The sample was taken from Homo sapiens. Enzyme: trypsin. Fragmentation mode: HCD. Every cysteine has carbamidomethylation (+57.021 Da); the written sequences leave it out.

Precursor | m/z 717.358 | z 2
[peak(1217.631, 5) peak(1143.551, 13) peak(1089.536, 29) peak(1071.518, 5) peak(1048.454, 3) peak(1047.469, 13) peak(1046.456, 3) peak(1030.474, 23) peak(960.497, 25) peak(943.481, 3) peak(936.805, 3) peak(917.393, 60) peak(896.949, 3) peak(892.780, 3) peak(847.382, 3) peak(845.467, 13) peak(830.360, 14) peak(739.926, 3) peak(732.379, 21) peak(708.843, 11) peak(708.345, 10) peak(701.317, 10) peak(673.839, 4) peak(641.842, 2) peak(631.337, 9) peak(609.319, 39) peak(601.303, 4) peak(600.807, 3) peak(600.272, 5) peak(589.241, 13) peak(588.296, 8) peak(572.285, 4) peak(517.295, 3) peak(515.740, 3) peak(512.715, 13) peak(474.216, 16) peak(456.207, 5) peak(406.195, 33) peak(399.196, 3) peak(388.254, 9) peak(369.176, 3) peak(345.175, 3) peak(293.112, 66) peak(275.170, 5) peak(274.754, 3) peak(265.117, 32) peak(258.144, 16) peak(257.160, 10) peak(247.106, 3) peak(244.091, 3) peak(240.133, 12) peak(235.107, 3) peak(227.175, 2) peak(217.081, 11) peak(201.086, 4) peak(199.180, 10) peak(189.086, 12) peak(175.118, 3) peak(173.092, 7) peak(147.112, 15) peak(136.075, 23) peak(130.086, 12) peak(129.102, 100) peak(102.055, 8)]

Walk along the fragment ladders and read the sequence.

Converting the precursor at m/z 717.358 (2+) to neutral mass gives 1432.701 Da.

y series from the C-terminal end, starting value H2O + H+ (19.018):
y1 147.112: +128.094 = K
y2 275.170: +128.058 = Q
y3 388.254: +113.084 = L/I
y4 517.295: +129.041 = E
y5 631.337: +114.042 = N
y6 732.379: +101.042 = T
y7 845.467: +113.088 = L/I
y8 960.497: +115.030 = a gap consistent with D
y9 1089.536: +129.039 = E
y10 1217.631: +128.095 = K
Beyond the last y ion, up to the whole peptide (MH+): 216.08 = a gap consistent with D + T, or E + S

The b-ion series, read from the N-terminus, with a start of 1.007 (one proton):
b2 217.081: +216.074 = a gap consistent with D + T, or E + S
b3 345.175: +128.094 = K
b4 474.216: +129.041 = E
b5 589.241: +115.025 = a gap consistent with D
b 1046.456: +457.215 = residues left unassigned
Step from the last b ion to MH+ less water: 369.24 = residues left unassigned

Together the steps give <216.074>KE<115.025>LTNELQK, with each open stretch written as its mass. L is written for L/I.

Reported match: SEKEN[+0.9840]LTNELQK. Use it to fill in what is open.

216.074: SE, 216.075 by calculation
115.025: N[+0.9840], 115.027 by calculation
The whole peptide comes to 1432.705 Da, against 1432.701 measured.

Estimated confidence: 0.99
Fragment annotation: {"102.055": "Imm-E", "129.102": "y1-H2O", "130.086": "y1-NH3", "147.112": "y1", "189.086": "a2", "217.081": "b2", "257.160": "y2-H2O", "258.144": "y2-NH3", "275.170": "y2", "345.175": "b3", "388.254": "y3", "456.207": "b4-H2O", "474.216": "b4", "517.295": "y4", "589.241": "b5", "600.807": "y10-NH3^2", "609.319": "y10^2", "631.337": "y5", "673.839": "y11^2", "708.345": "precursor-H2O^2", "708.843": "precursor-NH3^2", "732.379": "y6", "845.467": "y7", "960.497": "y8", "1046.456": "b9", "1071.518": "y9-H2O", "1089.536": "y9", "1217.631": "y10"}